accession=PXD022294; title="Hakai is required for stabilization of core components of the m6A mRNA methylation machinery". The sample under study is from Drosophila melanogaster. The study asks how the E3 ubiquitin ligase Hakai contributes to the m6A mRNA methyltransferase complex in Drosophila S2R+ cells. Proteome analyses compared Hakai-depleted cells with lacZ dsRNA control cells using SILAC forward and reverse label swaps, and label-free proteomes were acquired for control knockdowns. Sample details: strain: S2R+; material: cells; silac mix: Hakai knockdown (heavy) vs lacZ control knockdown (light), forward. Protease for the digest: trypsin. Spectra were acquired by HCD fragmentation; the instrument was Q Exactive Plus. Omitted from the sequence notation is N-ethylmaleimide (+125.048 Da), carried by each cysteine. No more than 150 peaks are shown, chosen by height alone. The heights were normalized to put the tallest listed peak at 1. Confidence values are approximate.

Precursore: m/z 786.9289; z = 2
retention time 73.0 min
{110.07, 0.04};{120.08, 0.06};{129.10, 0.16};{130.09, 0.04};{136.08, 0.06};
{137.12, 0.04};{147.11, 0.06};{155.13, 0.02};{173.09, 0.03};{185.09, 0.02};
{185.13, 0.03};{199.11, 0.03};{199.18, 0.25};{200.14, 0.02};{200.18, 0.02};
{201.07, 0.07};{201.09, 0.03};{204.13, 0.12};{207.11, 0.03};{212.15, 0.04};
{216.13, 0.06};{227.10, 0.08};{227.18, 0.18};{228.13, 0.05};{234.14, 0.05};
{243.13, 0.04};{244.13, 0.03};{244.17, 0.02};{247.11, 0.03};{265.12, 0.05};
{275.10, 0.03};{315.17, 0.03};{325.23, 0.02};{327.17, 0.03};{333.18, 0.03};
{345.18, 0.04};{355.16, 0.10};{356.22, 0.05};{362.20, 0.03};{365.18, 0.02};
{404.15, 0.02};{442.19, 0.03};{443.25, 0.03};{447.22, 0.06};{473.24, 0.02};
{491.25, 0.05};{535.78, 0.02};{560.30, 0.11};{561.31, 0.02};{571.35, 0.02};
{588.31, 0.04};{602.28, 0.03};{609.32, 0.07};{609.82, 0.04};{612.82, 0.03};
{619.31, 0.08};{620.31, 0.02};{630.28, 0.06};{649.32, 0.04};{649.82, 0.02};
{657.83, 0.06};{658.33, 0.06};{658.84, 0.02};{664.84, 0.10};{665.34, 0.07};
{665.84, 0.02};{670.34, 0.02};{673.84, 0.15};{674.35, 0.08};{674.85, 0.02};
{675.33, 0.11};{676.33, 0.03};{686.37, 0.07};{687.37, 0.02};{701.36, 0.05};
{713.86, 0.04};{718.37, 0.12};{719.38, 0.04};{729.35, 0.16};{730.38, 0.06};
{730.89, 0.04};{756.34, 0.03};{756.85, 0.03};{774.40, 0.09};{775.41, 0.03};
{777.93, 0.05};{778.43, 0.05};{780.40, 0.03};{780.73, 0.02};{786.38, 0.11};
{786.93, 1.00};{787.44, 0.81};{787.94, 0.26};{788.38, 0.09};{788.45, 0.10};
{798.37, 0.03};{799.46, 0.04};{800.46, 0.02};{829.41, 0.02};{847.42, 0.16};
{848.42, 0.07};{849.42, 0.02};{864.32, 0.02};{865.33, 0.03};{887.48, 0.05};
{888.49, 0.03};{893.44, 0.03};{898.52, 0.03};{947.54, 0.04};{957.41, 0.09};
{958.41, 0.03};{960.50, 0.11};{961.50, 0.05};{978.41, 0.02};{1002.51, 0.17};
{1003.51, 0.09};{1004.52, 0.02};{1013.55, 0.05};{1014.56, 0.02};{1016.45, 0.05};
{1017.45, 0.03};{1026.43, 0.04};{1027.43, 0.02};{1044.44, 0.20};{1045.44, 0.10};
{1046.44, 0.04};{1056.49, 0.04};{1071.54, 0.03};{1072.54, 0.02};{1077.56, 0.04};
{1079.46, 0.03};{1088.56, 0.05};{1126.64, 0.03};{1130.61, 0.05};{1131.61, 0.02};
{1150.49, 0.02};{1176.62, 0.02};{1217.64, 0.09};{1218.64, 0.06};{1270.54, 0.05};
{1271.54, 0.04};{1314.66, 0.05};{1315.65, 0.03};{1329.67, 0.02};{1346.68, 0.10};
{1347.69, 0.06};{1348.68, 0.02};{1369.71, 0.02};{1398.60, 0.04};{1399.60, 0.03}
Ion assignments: 147.11 y1, 204.13 y2, 333.18 y3, 447.22 y4, 560.30 y5, 675.33 y6, 774.40 y7, 887.48 y8, 1002.51 y9, 1130.61 y10, 1217.64 y11, 609.32 y11++, 1346.68 y12, 673.84 y12++, 730.38 y13++, 227.18 b2, 356.22 b3, 443.25 b4, 571.35 b5, 686.37 b6, 799.46 b7, 898.52 b8, 1013.55 b9, 1126.64 b10, 1369.71 b12, 129.10 y1-H2O, 130.09 y1-NH3, 315.17 y3-H2O, 664.84 y12-H2O++, 199.18 a2, 777.93 p-H2O++, 786.93 p++, 200.14 int. LN-CO, 216.13 int. SK, 228.13 int. LN, 243.13 int. IE, 244.13 int. KD, 327.17 int. ESK-H2O, 345.18 int. ESK, 200.18 a2 13C, 561.31 y5 13C, 609.82 y11++ 13C, 665.34 y12-H2O++ 13C, 665.84 y12-H2O++ 13C2, 674.35 y12++ 13C, 674.85 y12++ 13C2, 676.33 y6 13C, 687.37 b6 13C, 730.89 y13++ 13C, 775.41 y7 13C, 778.43 p-H2O++ 13C, 787.44 p++ 13C, 787.94 p++ 13C2, 788.45 p++ 13C3, 800.46 b7 13C, 888.49 y8 13C, 1003.51 y9 13C, 1004.52 y9 13C2, 1014.56 b9 13C, 1131.61 y10 13C, 1218.64 y11 13C, 1347.69 y12 13C
Plausible peptides:
1. LIESKDIVDLNEGK	0.99
Molecular formula: C68H117N17O25
Calculated mass: 1571.8407 Da
Matched intensity: 58%
Backbone bonds with an ion: 13 of 13
Precursor neutral mass: 1571.843 Da
Order not fixed by the main ion series: none